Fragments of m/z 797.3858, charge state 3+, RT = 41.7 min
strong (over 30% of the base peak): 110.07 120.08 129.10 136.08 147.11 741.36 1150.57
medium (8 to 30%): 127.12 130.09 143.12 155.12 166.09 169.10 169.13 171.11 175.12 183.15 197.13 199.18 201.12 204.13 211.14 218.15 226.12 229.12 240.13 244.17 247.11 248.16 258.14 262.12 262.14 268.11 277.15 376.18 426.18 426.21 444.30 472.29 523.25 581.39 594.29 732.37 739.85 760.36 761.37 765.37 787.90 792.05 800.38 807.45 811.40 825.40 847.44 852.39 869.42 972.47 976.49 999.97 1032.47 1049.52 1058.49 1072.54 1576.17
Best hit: (+26.02)-KFGIKPVM(+15.99)GEDNYQFAFNDK
Estimated confidence: probable, 85%
Calculated mass: 2389.1413 Da
Mass error: -2.4 ppm
Neutral mass: 2389.136 Da
Order not fixed by the main ion series: F2-I4, K5-N12
What each peak is: 120.08: imm. F; 127.12: a1; 129.10: y1-H2O; 130.09: y1-NH3; 136.08: imm. Y; 147.11: y1; 155.12: b1; 262.14: y2; 376.18: y3; 426.21: y7-H2O++; 444.30: a4; 472.29: b4; 523.25: y4; 594.29: y5; 741.36: y6; 761.37: b13++; 825.40: b14++; 852.39: y7-NH3; 869.42: y7; 1032.47: y8

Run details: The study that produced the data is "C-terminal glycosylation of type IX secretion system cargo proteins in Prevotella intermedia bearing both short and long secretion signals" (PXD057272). Species: Prevotella intermedia ATCC 25611 = DSM 20706. Sample conditions: strain: ATCC 25611; medium: brain-heart infusion and tryptic soy broth with hemin, vitamin K and cysteine; time: 24 h growth. The sample was digested using trypsin. Spectrometer: Orbitrap Fusion Lumos.